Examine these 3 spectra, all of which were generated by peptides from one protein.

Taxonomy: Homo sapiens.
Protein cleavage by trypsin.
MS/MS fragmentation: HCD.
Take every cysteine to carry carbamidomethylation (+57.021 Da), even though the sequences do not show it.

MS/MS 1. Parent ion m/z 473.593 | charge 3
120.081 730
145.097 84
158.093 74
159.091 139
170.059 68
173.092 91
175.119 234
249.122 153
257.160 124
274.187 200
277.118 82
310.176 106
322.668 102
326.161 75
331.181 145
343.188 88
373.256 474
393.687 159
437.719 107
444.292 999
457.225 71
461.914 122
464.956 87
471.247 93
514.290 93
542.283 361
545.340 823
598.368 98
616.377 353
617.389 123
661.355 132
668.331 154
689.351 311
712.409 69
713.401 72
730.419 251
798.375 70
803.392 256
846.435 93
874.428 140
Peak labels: y1 (175.119); y2 (274.187); y3 (373.256); y4 (444.292); y5 (545.340); y6 (616.377); y7 (730.419); b2 (343.188); b3 (471.247); b4 (542.283); b5 (689.351); b6 (803.392); b7 (874.428); b7++ (437.719); y1-NH3 (158.093); y2-NH3 (257.160); y6-H2O (598.368); y7-H2O (712.409); b2-NH3 (326.161); b6-NH3++ (393.687); a4 (514.290); a5 (661.355); a7 (846.435); internal AT-CO (145.097); internal AT (173.092); Imm-F (120.081); Imm-W (159.091)
Candidates, best first: {"WRQAFNATAVVR": "very strong"}

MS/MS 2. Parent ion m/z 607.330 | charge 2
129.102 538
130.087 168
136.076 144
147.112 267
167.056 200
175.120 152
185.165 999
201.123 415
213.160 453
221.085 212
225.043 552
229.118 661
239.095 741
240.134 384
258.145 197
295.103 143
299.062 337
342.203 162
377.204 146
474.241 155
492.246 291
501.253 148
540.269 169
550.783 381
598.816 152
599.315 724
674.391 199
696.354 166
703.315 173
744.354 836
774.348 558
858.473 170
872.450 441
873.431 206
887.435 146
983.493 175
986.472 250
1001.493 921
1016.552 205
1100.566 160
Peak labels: y1 (147.112); y3 (377.204); y4 (540.269); y6 (744.354); y7 (872.450); y8 (1001.493); y8++ (501.253); y9 (1100.566); y9++ (550.783); b2 (213.160); b3 (342.203); b6 (674.391); y1-H2O (129.102); y1-NH3 (130.087); y2-H2O (258.145); y8-H2O (983.493); y8-H2O++ (492.246); a2 (185.165); precursor-NH3++ (598.816); internal VE-CO (201.123); internal VE (229.118); Imm-Y (136.076)
Candidates, best first: {"IVEKGFYTEK": "strong"}

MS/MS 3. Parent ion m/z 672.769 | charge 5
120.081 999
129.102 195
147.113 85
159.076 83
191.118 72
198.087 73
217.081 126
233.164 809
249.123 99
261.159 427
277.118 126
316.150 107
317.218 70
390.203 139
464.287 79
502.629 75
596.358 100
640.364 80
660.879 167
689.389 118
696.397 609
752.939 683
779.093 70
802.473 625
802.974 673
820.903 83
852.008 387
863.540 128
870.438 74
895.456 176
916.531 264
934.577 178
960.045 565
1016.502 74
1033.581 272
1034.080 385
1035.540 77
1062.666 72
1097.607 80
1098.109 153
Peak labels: y1 (147.113); y3 (317.218); y4 (464.287); y8 (863.540); y9 (934.577); y10 (1062.666); y11++ (596.358); y12++ (660.879); y13++ (696.397); y14++ (752.939); y15++ (802.473); y16++ (852.008); y17++ (916.531); y18++ (960.045); y18+++ (640.364); y19++ (1033.581); y19+++ (689.389); y21++ (1097.607); b2 (261.159); b3 (390.203); b7 (895.456); y1-H2O (129.102); a2 (233.164); internal GT (159.076); internal SE (217.081); internal FE-CO (249.123); internal FE (277.118); internal SEV (316.150); Imm-F (120.081); y15++ isotope (802.974); y19++ isotope (1034.080); y21++ isotope (1098.109)
Candidates, best first: {"IFEFKETLGTGAFSEVVLAEEKATGKLFAVK": "very strong"}

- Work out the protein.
  Calcium/calmodulin-dependent protein kinase type 1D (CAMK1D, Q8IU85).

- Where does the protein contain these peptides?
  IFEFKETLGTGAFSEVVLAEEKATGKLFAVK (22-52), IVEKGFYTEK (110-119), WRQAFNATAVVR (306-317).

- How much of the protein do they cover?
  Out of 385 residues, 53; that is 14%.